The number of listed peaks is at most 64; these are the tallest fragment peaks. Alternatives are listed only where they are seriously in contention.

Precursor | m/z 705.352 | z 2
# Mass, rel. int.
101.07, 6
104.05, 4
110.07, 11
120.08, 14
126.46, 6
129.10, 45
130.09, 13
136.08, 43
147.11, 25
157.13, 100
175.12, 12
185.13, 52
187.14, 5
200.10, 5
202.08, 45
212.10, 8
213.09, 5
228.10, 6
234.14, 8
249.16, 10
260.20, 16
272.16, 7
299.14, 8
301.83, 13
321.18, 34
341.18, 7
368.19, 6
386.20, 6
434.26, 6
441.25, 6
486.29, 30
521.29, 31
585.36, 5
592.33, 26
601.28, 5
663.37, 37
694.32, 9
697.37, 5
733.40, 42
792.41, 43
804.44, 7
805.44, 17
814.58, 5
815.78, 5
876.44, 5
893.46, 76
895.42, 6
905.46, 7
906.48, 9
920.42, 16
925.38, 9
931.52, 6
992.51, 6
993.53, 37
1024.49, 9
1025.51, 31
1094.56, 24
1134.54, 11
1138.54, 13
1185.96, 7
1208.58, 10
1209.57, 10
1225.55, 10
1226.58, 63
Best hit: ALSNMTEAASLSSK
Reliability: firm
Monoisotopic mass: 1408.6868 Da; Matched intensity: 50%; Bonds covered: 12 of 13; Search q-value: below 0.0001; Protein's organism: Sordaria macrospora; Precursor neutral mass: 1408.689 Da
Ion assignments: y1 147.11, y2 234.14, y3 321.18, y4 434.26, y5 521.29, y6 592.33, y7 663.37, y8 792.41, y9 893.46, y10 1024.49, y11 1138.54, b2 185.13, b3 272.16, b4 386.20, y1-18 129.10, y1-17 130.09, b4-18 368.19, a2 157.13, internal SN 202.08, Imm-M 104.05

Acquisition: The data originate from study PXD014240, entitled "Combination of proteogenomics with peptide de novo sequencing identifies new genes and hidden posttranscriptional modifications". The sample is from Sordaria macrospora. Experimental condition: strain: R19027 (wild type); genotype: wild type; genome: PRJNA391581; material: mycelium; time: 7 days; medium: BMM liquid medium; method: trypsin digestion, pH 8. Digestion of the proteins employed trypsin.